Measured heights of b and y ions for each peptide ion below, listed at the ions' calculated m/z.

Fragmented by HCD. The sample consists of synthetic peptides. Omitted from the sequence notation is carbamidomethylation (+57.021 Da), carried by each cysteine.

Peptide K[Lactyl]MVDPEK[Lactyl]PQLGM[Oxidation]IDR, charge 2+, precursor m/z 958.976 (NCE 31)
175.12 59 = y1
290.15 9 = y2
332.16 100 = b2
403.23 20 = y3
431.23 67 = b3
546.26 43 = b4
550.27 5 = y4
573.30 9 = y9²⁺
599.29 2 = b9²⁺
607.29 25 = y5
643.31 8 = b5
684.35 2 = b11²⁺
686.35 60 = y11²⁺
720.37 15 = y6
743.86 1 = y12²⁺
772.35 8 = b6
793.40 2 = y13²⁺
848.43 6 = y7
945.48 86 = y8
972.47 35 = b7
1069.52 1 = b8
1145.60 22 = y9
1197.58 9 = b9
1274.64 2 = y10
1371.69 67 = y11
1486.72 12 = y12
1585.79 6 = y13
1716.83 1 = y14

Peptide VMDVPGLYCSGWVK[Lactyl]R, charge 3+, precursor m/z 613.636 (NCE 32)
175.12 56 = y1
231.12 34 = b2
237.66 3 = y3²⁺
330.70 3 = y4²⁺
346.14 69 = b3
359.21 4 = y5²⁺
375.24 24 = y2
445.21 16 = b4
474.30 74 = y3
482.74 4 = y7²⁺
542.26 2 = b5
660.38 29 = y4
697.85 5 = y11²⁺
712.37 16 = b7
717.40 55 = y5
747.38 3 = y12²⁺
804.44 100 = y6
875.43 7 = b8
1127.53 2 = y8
1179.52 2 = b11

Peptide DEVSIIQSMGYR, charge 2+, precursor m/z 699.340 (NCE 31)
175.12 23 = y1
245.08 100 = b2
338.18 5 = y2
344.15 22 = b3
395.20 9 = y3
431.18 14 = b4
526.24 15 = y4
544.26 3 = b5
613.28 22 = y5
741.33 33 = y6
854.42 51 = y7
967.50 22 = y8
1054.54 45 = y9
1153.60 6 = y10

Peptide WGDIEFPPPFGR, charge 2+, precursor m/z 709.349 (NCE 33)
175.12 4 = y1
232.14 2 = y2
244.11 5 = b2
335.69 4 = y6²⁺
359.14 31 = b3
379.21 1 = y3
409.22 1 = y7²⁺
472.22 2 = b4
476.26 8 = y4
573.31 17 = y5
601.26 3 = b5
670.37 100 = y6
748.33 2 = b6
817.44 43 = y7
845.38 1 = b7
946.48 33 = y8
1059.56 10 = y9
1174.59 6 = y10
1231.61 13 = y11

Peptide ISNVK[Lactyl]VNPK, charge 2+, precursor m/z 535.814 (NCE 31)
147.11 30 = y1
201.12 44 = b2
244.17 50 = y2
315.17 22 = b3
357.21 2 = b6²⁺
358.21 60 = y3
378.73 9 = y6²⁺
414.23 32 = b4
435.76 13 = y7²⁺
457.28 43 = y4
479.27 2 = y8²⁺
614.35 6 = b5
657.39 70 = y5
713.42 3 = b6
756.46 37 = y6
827.46 2 = b7
870.50 60 = y7
957.54 100 = y8

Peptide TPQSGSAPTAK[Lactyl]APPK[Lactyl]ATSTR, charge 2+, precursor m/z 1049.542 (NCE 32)
175.12 21 = y1
199.11 4 = b2
276.17 1 = y2
327.17 2 = b3
363.20 5 = y3
414.20 7 = b4
464.25 14 = y4
471.22 16 = b5
535.28 5 = y5
558.25 7 = b6
585.29 1 = b12²⁺
629.29 27 = b7
735.40 1 = y6
735.40 1 = y13²⁺
770.92 7 = y14²⁺
814.44 1 = y15²⁺
827.39 13 = b9
832.45 3 = y7
868.45 2 = b17²⁺
898.43 1 = b10
929.51 100 = y8
999.02 3 = y19²⁺
1000.54 36 = y9
1098.54 4 = b11
1169.58 9 = b12
1200.66 18 = y10
1271.70 5 = y11
1469.80 25 = y13
1563.80 1 = b15
1627.86 1 = y15
1684.89 2 = y16
1771.92 2 = y17

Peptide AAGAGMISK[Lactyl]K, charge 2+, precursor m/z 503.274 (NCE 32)
143.08 53 = b2
147.11 100 = y1
200.10 38 = b3
271.14 18 = b4
339.70 7 = y5²⁺
347.23 39 = y2
403.73 2 = y7²⁺
430.22 6 = b9²⁺
434.26 28 = y3
459.20 37 = b6
547.34 22 = y4
659.32 11 = b8
678.39 14 = y5
735.41 39 = y6
863.47 40 = y8
934.50 2 = y9

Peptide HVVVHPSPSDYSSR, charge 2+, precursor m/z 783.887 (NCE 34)
175.12 10 = y1
237.13 36 = b2
336.20 35 = b3
435.27 30 = b4
512.25 24 = y4
566.75 5 = y10²⁺
572.33 16 = b5
811.36 9 = y7
898.39 7 = y8
995.44 100 = y9
1132.50 35 = y10
1231.57 25 = y11
1330.64 26 = y12